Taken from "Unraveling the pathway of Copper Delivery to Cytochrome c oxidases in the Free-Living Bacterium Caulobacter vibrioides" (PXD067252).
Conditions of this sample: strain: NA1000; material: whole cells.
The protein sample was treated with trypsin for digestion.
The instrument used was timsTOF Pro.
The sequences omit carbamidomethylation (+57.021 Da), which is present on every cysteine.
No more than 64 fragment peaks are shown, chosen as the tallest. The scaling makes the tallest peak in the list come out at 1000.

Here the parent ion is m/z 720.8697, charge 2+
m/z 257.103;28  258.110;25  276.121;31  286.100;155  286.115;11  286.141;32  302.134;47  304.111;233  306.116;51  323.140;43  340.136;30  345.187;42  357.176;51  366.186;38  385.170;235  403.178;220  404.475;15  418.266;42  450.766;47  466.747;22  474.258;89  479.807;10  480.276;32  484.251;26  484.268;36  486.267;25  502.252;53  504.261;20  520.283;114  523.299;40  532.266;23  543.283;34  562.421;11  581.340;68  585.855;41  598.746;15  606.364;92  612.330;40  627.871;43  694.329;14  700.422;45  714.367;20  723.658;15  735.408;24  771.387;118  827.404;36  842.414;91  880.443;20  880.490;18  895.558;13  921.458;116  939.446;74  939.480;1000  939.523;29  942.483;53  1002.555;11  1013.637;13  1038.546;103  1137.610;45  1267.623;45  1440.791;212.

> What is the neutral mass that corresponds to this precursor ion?
1439.725 Da, which is the difference m/z − 1.00728 multiplied by 2.

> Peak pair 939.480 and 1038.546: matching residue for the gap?
Delta = 99.066; match: valine (V) (residue mass 99.068).

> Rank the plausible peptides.
  SDTVVPAGFSPHAR	99%

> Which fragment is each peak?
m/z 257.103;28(?)  258.110;25(?)  276.121;31(a3)  286.100;155(b3-H2O)  286.115;11(?)  286.141;32(?)  302.134;47(?)  304.111;233(b3)  306.116;51(?)  323.140;43(?)  340.136;30(?)  345.187;42(?)  357.176;51(?)  366.186;38(y3-NH3)  385.170;235(b4-H2O)  403.178;220(b4)  404.475;15(?)  418.266;42(?)  450.766;47(?)  466.747;22(?)  474.258;89(a5)  479.807;10(?)  480.276;32(y4)  484.251;26(?)  484.268;36(?)  486.267;25(?)  502.252;53(b5)  504.261;20(?)  520.283;114(?)  523.299;40(?)  532.266;23(?)  543.283;34(?)  562.421;11(?)  581.340;68(?)  585.855;41(?)  598.746;15(?)  606.364;92(?)  612.330;40(?)  627.871;43(?)  694.329;14(?)  700.422;45(?)  714.367;20(y6)  723.658;15(?)  735.408;24(?)  771.387;118(y7)  827.404;36(?)  842.414;91(y8)  880.443;20(?)  880.490;18(?)  895.558;13(?)  921.458;116(y9-H2O)  939.446;74(?)  939.480;1000(y9)  939.523;29(?)  942.483;53(?)  1002.555;11(?)  1013.637;13(?)  1038.546;103(y10)  1137.610;45(y11)  1267.623;45(?)  1440.791;212(?).

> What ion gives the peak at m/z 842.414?
It is y8 at m/z 842.414: the last 8 residues (AGFSPHAR), charge 1+.

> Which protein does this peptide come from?
PaaI thioesterase family protein (CCNA_03723, A0A0H3CE44), residues 2 to 15.

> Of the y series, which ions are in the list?
y4, y6, y7, y8, y9, y10 and y11.